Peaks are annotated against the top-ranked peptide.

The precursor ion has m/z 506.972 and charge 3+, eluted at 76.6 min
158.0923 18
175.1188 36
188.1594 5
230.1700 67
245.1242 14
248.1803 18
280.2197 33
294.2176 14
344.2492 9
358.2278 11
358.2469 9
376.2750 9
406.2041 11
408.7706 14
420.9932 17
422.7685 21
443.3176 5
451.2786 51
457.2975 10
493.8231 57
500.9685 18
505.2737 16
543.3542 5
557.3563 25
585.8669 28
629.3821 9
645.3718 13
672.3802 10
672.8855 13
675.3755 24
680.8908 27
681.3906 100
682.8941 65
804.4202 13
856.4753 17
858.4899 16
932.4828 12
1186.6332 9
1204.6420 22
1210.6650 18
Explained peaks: 175.1188 (y1+), 406.2041 (y4+), 505.2737 (y5+), 675.3755 (y7+), 804.4202 (y8+), 932.4828 (y9+), 294.2176 (b1++), 358.2469 (b2++), 422.7685 (b3++), 451.2786 (b4++), 557.3563 (b6++), 585.8669 (b7++), 629.3821 (b8++), 158.0923 (y1-NH3+), 245.1242 (y2-NH3+), 500.9685 (prec-H2O+++), 230.1700 (cleaved tag)
Candidate: [TMT6plex]-K[TMT6plex]QEGIVGSSR
Match confidence: near certain
Theoretical neutral mass: 1517.8931 Da; Bonds covered: 9 of 9; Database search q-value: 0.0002

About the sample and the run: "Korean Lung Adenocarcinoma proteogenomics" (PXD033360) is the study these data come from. The sample was prepared from Homo sapiens. Recorded for this sample: material: lung tissue; clinical group: never-smoker lung adenocarcinoma without EGFR or ALK alteration; extract: tryptic peptides, high-pH reversed-phase fraction, global proteome; fraction: 3. Protein digestion was performed with trypsin. MS instrument: Q Exactive | fragmentation: HCD.